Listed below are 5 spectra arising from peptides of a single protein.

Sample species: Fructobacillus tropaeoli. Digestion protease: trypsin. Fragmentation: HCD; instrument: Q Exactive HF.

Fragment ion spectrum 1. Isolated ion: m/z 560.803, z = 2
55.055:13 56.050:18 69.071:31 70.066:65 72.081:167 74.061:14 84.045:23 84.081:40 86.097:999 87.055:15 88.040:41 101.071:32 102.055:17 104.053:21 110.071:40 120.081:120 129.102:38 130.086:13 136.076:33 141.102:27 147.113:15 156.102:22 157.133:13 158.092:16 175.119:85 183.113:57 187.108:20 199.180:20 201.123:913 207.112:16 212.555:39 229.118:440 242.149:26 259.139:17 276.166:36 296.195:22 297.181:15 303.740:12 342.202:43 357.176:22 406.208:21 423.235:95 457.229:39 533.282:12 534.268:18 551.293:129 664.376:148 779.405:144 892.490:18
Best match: DLIDIQFTR
Conf.: very high
Ions assigned:
55.055 13 n/a
56.050 18 n/a
69.071 31 n/a
70.066 65 n/a
72.081 167 n/a
74.061 14 imm(T)
84.045 23 imm(Q-NH3)
84.081 40 n/a
86.097 999 imm(L/I)
87.055 15 n/a
88.040 41 a1+
101.071 32 imm(Q)
102.055 17 n/a
104.053 21 n/a
110.071 40 n/a
120.081 120 imm(F)
129.102 38 n/a
130.086 13 n/a
136.076 33 n/a
141.102 27 n/a
147.113 15 n/a
156.102 22 n/a
157.133 13 n/a
158.092 16 y1-NH3+
175.119 85 y1+
183.113 57 n/a
187.108 20 n/a
199.180 20 n/a
201.123 913 a2+
207.112 16 n/a
212.555 39 n/a
229.118 440 b2+
242.149 26 internal IQ
259.139 17 y2-NH3+
276.166 36 y2+
296.195 22 n/a
297.181 15 n/a
303.740 12 n/a
342.202 43 b3+
357.176 22 internal DIQ
406.208 21 y3-NH3+
423.235 95 y3+
457.229 39 b4+
533.282 12 y4-H2O+
534.268 18 y4-NH3+
551.293 129 y4+
664.376 148 y5+
779.405 144 y6+
892.490 18 y7+

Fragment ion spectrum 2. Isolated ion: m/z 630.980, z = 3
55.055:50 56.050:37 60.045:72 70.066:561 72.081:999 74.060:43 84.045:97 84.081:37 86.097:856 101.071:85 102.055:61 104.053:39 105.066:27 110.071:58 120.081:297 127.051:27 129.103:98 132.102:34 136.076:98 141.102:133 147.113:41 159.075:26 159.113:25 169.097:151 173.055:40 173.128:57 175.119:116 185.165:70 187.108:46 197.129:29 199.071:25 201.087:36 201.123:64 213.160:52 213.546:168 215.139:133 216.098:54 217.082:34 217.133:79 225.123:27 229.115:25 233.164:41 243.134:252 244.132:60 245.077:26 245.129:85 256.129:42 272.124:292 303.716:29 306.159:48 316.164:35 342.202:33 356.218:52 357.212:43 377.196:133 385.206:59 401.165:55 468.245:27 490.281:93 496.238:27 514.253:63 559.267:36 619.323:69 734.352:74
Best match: GDVIEIFPASQDELAMR
Conf.: very high
Ions assigned:
55.055 50 n/a
56.050 37 n/a
60.045 72 imm(S)
70.066 561 imm(P)
72.081 999 imm(V)
74.060 43 n/a
84.045 97 imm(E-H2O)
84.081 37 n/a
86.097 856 imm(L/I)
101.071 85 imm(Q)
102.055 61 imm(E)
104.053 39 imm(M)
105.066 27 n/a
110.071 58 n/a
120.081 297 imm(F)
127.051 27 n/a
129.103 98 n/a
132.102 34 n/a
136.076 98 n/a
141.102 133 internal PA-CO
147.113 41 n/a
159.075 26 internal AS
159.113 25 n/a
169.097 151 internal PA
173.055 40 b2+
173.128 57 n/a
175.119 116 y1+
185.165 70 internal VI-CO
187.108 46 n/a
197.129 29 n/a
199.071 25 n/a
201.087 36 n/a
201.123 64 n/a
213.160 52 internal VI
213.546 168 n/a
215.139 133 internal IE-CO
216.098 54 internal SQ
217.082 34 internal DE-CO
217.133 79 internal FP-CO
225.123 27 internal IE-H2O
229.115 25 n/a
233.164 41 n/a
243.134 252 internal IE
244.132 60 a3+
245.077 26 internal DE
245.129 85 internal FP
256.129 42 internal PAS
272.124 292 b3+
303.716 29 n/a
306.159 48 y2+
316.164 35 internal FPA
342.202 33 internal VIE
356.218 52 internal IEI
357.212 43 a4+
377.196 133 y3+
385.206 59 b4+
401.165 55 n/a
468.245 27 n/a
490.281 93 y4+
496.238 27 b5-H2O+
514.253 63 b5+
559.267 36 y10++
619.323 69 y5+
734.352 74 y6+

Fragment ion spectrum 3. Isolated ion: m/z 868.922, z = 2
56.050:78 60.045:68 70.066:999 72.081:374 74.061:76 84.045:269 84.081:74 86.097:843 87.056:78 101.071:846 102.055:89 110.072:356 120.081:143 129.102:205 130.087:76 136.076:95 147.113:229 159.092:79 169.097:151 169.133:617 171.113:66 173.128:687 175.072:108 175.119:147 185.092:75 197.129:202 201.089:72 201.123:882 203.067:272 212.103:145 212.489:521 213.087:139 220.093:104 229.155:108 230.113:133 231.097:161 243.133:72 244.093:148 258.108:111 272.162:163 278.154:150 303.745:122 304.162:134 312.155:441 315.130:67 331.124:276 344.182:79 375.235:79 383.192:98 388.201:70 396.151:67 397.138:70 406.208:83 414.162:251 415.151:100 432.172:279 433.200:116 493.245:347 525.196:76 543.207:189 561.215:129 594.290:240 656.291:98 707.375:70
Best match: SDQTEILENLTSQMK
Conf.: very high
Ions assigned:
56.050 78 n/a
60.045 68 a1+
70.066 999 n/a
72.081 374 n/a
74.061 76 imm(T)
84.045 269 imm(E-H2O)
84.081 74 imm(K-NH3)
86.097 843 imm(L/I)
87.056 78 imm(N)
101.071 846 imm(Q)
102.055 89 imm(E)
110.072 356 n/a
120.081 143 n/a
129.102 205 y1-H2O+
130.087 76 y1-NH3+
136.076 95 n/a
147.113 229 y1+
159.092 79 n/a
169.097 151 n/a
169.133 617 n/a
171.113 66 n/a
173.128 687 n/a
175.072 108 a2+
175.119 147 n/a
185.092 75 n/a
197.129 202 n/a
201.089 72 n/a
201.123 882 n/a
203.067 272 b2+
212.103 145 n/a
212.489 521 n/a
213.087 139 n/a
220.093 104 n/a
229.155 108 n/a
230.113 133 n/a
231.097 161 n/a
243.133 72 n/a
244.093 148 n/a
258.108 111 n/a
272.162 163 n/a
278.154 150 y2+
303.745 122 n/a
304.162 134 n/a
312.155 441 n/a
315.130 67 n/a
331.124 276 b3+
344.182 79 internal TEI
375.235 79 n/a
383.192 98 n/a
388.201 70 y3-H2O+
396.151 67 n/a
397.138 70 n/a
406.208 83 y3+
414.162 251 b4-H2O+
415.151 100 b4-NH3+
432.172 279 b4+
433.200 116 n/a
493.245 347 y4+
525.196 76 n/a
543.207 189 b5-H2O+
561.215 129 b5+
594.290 240 y5+
656.291 98 b6-H2O+
707.375 70 y6+

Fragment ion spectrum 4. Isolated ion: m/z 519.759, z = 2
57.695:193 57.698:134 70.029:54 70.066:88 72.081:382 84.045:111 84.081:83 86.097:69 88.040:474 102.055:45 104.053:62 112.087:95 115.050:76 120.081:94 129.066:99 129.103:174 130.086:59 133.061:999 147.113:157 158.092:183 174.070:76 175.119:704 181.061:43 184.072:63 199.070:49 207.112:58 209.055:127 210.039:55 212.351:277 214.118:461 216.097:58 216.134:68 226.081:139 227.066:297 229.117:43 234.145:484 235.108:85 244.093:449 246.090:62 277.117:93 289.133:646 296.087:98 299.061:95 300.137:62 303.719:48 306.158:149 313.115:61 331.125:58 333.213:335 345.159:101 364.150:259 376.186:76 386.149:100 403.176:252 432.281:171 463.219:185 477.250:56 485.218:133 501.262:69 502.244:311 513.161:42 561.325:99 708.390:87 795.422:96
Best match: DQSFEVVSK
Conf.: very high
Ions assigned:
57.695 193 n/a
57.698 134 n/a
70.029 54 n/a
70.066 88 n/a
72.081 382 imm(V)
84.045 111 imm(E-H2O)
84.081 83 imm(K-NH3)
86.097 69 n/a
88.040 474 a1+
102.055 45 imm(E)
104.053 62 n/a
112.087 95 n/a
115.050 76 n/a
120.081 94 imm(F)
129.066 99 n/a
129.103 174 y1-H2O+
130.086 59 y1-NH3+
133.061 999 n/a
147.113 157 y1+
158.092 183 n/a
174.070 76 n/a
175.119 704 n/a
181.061 43 n/a
184.072 63 n/a
199.070 49 n/a
207.112 58 n/a
209.055 127 n/a
210.039 55 n/a
212.351 277 n/a
214.118 461 n/a
216.097 58 a2+
216.134 68 y2-H2O+
226.081 139 b2-H2O+
227.066 297 b2-NH3+
229.117 43 n/a
234.145 484 y2+
235.108 85 n/a
244.093 449 b2+
246.090 62 n/a
277.117 93 n/a
289.133 646 n/a
296.087 98 n/a
299.061 95 n/a
300.137 62 n/a
303.719 48 n/a
306.158 149 n/a
313.115 61 b3-H2O+
331.125 58 b3+
333.213 335 y3+
345.159 101 n/a
364.150 259 internal SFE
376.186 76 internal FEV
386.149 100 n/a
403.176 252 n/a
432.281 171 y4+
463.219 185 internal SFEV
477.250 56 n/a
485.218 133 n/a
501.262 69 n/a
502.244 311 n/a
513.161 42 n/a
561.325 99 y5+
708.390 87 y6+
795.422 96 y7+

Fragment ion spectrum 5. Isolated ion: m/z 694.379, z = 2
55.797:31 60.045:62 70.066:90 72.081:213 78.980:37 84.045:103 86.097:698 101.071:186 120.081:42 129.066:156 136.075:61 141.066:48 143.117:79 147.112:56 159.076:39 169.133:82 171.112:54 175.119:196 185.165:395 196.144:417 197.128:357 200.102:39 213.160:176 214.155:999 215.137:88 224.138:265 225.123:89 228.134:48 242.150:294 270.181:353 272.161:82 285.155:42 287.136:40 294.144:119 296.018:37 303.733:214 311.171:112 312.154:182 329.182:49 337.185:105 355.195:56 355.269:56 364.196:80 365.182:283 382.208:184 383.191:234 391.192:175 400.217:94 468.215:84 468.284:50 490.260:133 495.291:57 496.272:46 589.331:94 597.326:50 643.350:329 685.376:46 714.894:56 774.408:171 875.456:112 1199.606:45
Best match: QISALTGQVVSER
Conf.: very high
Ions assigned:
55.797 31 n/a
60.045 62 imm(S)
70.066 90 n/a
72.081 213 imm(V)
78.980 37 n/a
84.045 103 imm(E-H2O)
86.097 698 imm(L/I)
101.071 186 a1+
120.081 42 n/a
129.066 156 n/a
136.075 61 n/a
141.066 48 internal SA-H2O
143.117 79 n/a
147.112 56 n/a
159.076 39 internal SA
169.133 82 n/a
171.112 54 n/a
175.119 196 y1+
185.165 395 n/a
196.144 417 n/a
197.128 357 internal LT-H2O
200.102 39 n/a
213.160 176 n/a
214.155 999 a2+
215.137 88 internal LT
224.138 265 b2-H2O+
225.123 89 b2-NH3+
228.134 48 internal QV
242.150 294 b2+
270.181 353 n/a
272.161 82 internal ISA
285.155 42 internal GQV
287.136 40 y2-NH3+
294.144 119 n/a
296.018 37 n/a
303.733 214 n/a
311.171 112 b3-H2O+
312.154 182 b3-NH3+
329.182 49 b3+
337.185 105 n/a
355.195 56 n/a
355.269 56 n/a
364.196 80 n/a
365.182 283 n/a
382.208 184 b4-H2O+
383.191 234 b4-NH3+
391.192 175 y3+
400.217 94 b4+
468.215 84 n/a
468.284 50 n/a
490.260 133 y4+
495.291 57 b5-H2O+
496.272 46 b5-NH3+
589.331 94 y5+
597.326 50 b6-NH3+
643.350 329 n/a
685.376 46 prec-H2O++
714.894 56 n/a
774.408 171 y7+
875.456 112 y8+
1199.606 45 n/a

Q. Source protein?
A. UvrABC system protein B (uvrB, A0ABM9MZS2).

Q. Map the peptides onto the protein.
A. DQSFEVVSK (7-15), DLIDIQFTR (180-188), GDVIEIFPASQDELAMR (202-218), QISALTGQVVSER (231-243), SDQTEILENLTSQMK (628-642).

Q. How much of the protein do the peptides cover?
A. Sequence coverage is 9% (63 of 669 residues).